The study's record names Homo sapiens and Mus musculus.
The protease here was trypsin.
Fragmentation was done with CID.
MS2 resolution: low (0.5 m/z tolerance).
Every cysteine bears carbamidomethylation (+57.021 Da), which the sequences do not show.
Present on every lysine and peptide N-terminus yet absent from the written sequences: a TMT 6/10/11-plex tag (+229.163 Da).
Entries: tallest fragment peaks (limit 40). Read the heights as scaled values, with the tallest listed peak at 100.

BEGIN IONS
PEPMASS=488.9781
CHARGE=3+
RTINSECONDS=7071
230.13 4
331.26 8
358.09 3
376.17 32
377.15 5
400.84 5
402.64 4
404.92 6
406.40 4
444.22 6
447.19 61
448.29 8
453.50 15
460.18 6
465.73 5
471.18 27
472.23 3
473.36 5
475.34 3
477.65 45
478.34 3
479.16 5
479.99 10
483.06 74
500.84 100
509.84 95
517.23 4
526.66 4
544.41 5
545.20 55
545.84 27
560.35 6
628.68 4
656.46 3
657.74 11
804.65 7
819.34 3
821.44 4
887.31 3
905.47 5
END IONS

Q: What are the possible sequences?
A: VNTLFTLAK
Conf.: firm
Could also be: -

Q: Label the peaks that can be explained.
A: y4^2+ at 331.26, y1 at 376.17, y1 isotope at 377.15, y5^2+ at 404.92, y2 at 447.19, y2 isotope at 448.29, b6^2+ at 453.50, parent-18^3+ at 483.06, b7-18^2+ at 500.84, b7^2+ at 509.84, b3 at 544.41, b8^2+ at 545.20, y3 at 560.35, b6 at 905.47

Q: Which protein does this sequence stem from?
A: Intraflagellar transport protein 122 homolog (Ift122, Q6NWV3, Mus musculus), residues 937 to 945.

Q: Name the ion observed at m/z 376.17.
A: That peak, m/z 376.17, is y1: the last residue (K), charge 1+.

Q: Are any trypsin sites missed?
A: Zero missed sites.

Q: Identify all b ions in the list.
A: b3, b6, b7 and b8.